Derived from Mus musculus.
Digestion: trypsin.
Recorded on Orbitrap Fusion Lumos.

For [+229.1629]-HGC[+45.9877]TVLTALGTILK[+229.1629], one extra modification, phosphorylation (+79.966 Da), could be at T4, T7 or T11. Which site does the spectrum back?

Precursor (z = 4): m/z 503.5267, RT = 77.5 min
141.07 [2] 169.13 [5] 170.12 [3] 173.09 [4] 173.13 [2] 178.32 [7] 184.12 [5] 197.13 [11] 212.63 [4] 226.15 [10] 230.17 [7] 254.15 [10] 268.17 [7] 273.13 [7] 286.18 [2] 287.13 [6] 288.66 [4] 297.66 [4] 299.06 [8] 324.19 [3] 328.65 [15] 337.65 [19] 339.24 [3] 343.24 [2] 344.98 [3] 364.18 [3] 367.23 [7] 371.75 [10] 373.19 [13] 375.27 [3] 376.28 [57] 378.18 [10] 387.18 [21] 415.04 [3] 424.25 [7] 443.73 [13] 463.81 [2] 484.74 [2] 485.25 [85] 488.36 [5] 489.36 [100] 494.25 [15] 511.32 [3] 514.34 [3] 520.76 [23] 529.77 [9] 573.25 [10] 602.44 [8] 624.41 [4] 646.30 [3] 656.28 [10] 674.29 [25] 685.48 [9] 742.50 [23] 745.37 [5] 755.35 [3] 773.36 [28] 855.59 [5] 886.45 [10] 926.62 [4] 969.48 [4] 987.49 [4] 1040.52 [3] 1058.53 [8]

The location is T11: [+229.1629]-HGC[+45.9877]TVLTALGT[+79.9663]ILK[+229.1629]. Putting the modification on T11 matches b7^2 at 494.25, b8^2 at 529.77 and b8 at 1058.53; putting it on T7 does not. Compatible with b5^2 at 387.18, b4 at 674.29 and b5 at 773.36: T11. Not compatible: T4.

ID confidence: secure
Assignments:
376.28 y1
489.36 y2
602.44 y3
367.23 b1
184.12 b1^2
424.25 b2
212.63 b2^2
573.25 b3
287.13 b3^2
674.29 b4
337.65 b4^2
773.36 b5
387.18 b5^2
886.45 b6
443.73 b6^2
987.49 b7
494.25 b7^2
1058.53 b8
529.77 b8^2
685.48 y4-H3PO4
343.24 y4-H3PO4^2
742.50 y5-H3PO4
371.75 y5-H3PO4^2
855.59 y6-H3PO4
926.62 y7-H3PO4
463.81 y7-H3PO4^2
514.34 y8-H3PO4^2
656.28 b4-H2O
328.65 b4-H2O^2
755.35 b5-H2O
378.18 b5-H2O^2
969.48 b7-H2O
485.25 b7-H2O^2
1040.52 b8-H2O
520.76 b8-H2O^2
339.24 a1
646.30 a4
745.37 a5
173.09 TA internal
268.17 LTA-H2O internal
286.18 LTA internal
230.17 cleaved tag